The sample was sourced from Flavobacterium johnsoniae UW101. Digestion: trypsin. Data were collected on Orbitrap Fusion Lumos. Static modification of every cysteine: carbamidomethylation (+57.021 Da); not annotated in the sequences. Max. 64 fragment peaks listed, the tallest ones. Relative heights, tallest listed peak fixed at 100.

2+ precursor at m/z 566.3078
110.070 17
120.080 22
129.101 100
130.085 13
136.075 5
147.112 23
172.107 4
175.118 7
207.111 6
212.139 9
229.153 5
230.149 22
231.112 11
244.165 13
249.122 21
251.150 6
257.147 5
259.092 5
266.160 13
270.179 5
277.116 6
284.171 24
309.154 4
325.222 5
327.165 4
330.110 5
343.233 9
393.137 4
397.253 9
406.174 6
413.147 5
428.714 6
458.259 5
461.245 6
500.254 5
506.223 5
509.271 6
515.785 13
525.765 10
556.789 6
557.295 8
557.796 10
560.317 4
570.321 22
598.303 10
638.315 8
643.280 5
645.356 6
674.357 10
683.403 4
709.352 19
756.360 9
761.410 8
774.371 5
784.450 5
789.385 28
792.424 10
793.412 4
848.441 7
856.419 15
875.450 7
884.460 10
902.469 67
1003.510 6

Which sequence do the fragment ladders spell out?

Neutral precursor mass: 1130.601 Da, from m/z 566.3078 at charge 2+.

Reading the y ions from the C-terminus, with water plus a proton (19.018) as the start:
y1 147.112: +128.094 = K
y2 284.171: +137.059 = H
y3 397.253: +113.082 = L/I
y4 560.317: +163.064 = Y
y5 674.357: +114.040 = N
y6 789.385: +115.028 = D
y7 902.469: +113.084 = L/I
From the final y ion to the full peptide (MH+): 229.14 = a gap that could be K + T

Take a proton (1.007) as the start and read the b series from the N-terminus:
b2 230.149: +229.142 = a gap that could be K + T
b3 343.233: +113.084 = L/I
b4 458.259: +115.026 = D
b ion 848.441: +390.182 = a stretch that the mass alone does not identify
From: last b ion; to: whole peptide (MH+ - H2O); difference: 265.16 = a gap that could be H + K

What the steps support is [229.142 Da]LDNYLHK; they leave the rest open. I and L are not distinguished.

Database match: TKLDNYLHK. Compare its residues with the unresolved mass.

Gap 229.142 -> TK (229.143)
The peptide's calculated mass is 1130.608 Da.

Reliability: 0.99
Assigned peaks:
y(1) +K 147.112
y(2) +H 284.171
y(3) +L 397.253
y(4) +Y 560.317
y(5) +N 674.357
y(6) +D 789.385
y(7) +L 902.469
y(8)²⁺ +K 515.785
b(2) +TK 230.149
b(3) +L 343.233
b(4) +D 458.259
b(7) +NYL 848.441
y(1)-H2O 129.101
y(1)-NH3 130.085
y(2)-H2O 266.160
y(7)-H2O 884.460
b(2)-H2O 212.139
b(3)-H2O 325.222
precursor-NH3²⁺ 557.796
internal-LH 251.150
internal-DNY 393.137
internal-LDNY 506.223
immonium H 110.070
immonium Y 136.075